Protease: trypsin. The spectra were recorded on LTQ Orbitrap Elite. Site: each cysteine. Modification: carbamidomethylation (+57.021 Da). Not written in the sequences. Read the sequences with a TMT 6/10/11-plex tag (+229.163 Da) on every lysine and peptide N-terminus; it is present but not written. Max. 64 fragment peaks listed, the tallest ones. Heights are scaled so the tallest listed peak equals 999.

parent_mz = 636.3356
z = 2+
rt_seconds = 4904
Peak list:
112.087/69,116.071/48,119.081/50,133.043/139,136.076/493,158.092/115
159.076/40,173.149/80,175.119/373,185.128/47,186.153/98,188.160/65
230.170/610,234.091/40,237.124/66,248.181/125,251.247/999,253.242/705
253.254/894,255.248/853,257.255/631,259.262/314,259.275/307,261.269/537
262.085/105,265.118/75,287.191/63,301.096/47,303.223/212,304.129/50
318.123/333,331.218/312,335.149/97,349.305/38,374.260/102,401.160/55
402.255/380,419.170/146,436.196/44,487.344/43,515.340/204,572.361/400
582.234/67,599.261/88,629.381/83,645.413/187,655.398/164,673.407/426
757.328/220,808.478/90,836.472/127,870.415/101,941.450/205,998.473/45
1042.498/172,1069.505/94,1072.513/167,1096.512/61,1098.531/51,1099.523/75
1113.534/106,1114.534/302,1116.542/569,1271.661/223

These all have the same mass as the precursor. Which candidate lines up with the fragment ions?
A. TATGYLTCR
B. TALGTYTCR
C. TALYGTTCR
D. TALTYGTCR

B, that is, TALGTYTCR.

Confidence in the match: near certain
Peaks accounted for:
| m/z | ion |
|---|---|
| 175.119 | y1 |
| 335.149 | y2 |
| 436.196 | y3 |
| 599.261 | y4 |
| 757.328 | y6 |
| 870.415 | y7 |
| 941.450 | y8 |
| 331.218 | b1 |
| 402.255 | b2 |
| 515.340 | b3 |
| 572.361 | b4 |
| 673.407 | b5 |
| 836.472 | b6 |
| 158.092 | y1-NH3 |
| 318.123 | y2-NH3 |
| 419.170 | y3-NH3 |
| 582.234 | y4-NH3 |
| 655.398 | b5-H2O |
| 303.223 | a1 |
| 374.260 | a2 |
| 487.344 | a3 |
| 645.413 | a5 |
| 808.478 | a6 |
| 1271.661 | precursor |
| 112.087 | imm(R-NH3) |
| 133.043 | imm(C(cam)) |
| 136.076 | imm(Y) |
| 230.170 | cleaved tag |